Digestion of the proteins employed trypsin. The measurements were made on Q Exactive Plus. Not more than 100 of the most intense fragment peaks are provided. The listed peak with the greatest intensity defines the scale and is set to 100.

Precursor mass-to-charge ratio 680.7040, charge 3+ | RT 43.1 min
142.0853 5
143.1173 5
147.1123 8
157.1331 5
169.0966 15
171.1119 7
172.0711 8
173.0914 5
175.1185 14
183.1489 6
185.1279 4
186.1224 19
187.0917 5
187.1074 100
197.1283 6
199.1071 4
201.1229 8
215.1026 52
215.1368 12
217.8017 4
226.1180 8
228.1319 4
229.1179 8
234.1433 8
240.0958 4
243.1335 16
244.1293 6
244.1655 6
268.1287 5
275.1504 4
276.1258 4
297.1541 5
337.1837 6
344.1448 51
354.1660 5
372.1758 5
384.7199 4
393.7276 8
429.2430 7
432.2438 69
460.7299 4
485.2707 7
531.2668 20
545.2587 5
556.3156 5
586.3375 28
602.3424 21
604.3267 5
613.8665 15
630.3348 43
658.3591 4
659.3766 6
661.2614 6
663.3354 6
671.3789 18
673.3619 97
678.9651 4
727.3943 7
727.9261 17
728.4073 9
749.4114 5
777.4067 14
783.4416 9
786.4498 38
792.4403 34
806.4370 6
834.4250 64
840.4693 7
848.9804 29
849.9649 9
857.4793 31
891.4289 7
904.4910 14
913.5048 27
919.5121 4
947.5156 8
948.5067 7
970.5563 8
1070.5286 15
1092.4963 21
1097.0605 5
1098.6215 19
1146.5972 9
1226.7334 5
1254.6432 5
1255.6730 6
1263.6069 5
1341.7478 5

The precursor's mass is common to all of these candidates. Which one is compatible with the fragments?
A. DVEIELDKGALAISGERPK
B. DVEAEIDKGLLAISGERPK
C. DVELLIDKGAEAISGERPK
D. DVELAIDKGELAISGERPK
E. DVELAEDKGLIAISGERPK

Answer: A, DVEIELDKGALAISGERPK. Matched fragment ions of the b and y series: 24 for A, 17 for B, 16 for C, 18 for D and 18 for E.

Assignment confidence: 99%
Ion assignments: y1+ at 147.1123, y2+ at 244.1655, y5+ at 586.3375, y6+ at 673.3619, y6++ at 337.1837, y7+ at 786.4498, y7++ at 393.7276, y8+ at 857.4793, y8++ at 429.2430, y9+ at 970.5563, y11+ at 1098.6215, y12+ at 1226.7334, y12++ at 613.8665, y13+ at 1341.7478, y13++ at 671.3789, y14++ at 727.9261, y15++ at 792.4403, y16++ at 848.9804, y17++ at 913.5048, b2+ at 215.1026, b3+ at 344.1448, b10+ at 1070.5286, b12+ at 1254.6432, b18++ at 947.5156, y7-H2O++ at 384.7199, y8-NH3+ at 840.4693, y15-H2O++ at 783.4416, y17-H2O++ at 904.4910, a2+ at 187.1074, AL-CO internal at 157.1331, AL internal at 185.1279, KG internal at 186.1224, IS internal at 201.1229, EI-CO internal at 215.1368, VE internal at 229.1179, EI internal at 243.1335, DK internal at 244.1293, EIE-H2O internal at 354.1660, EIE internal at 372.1758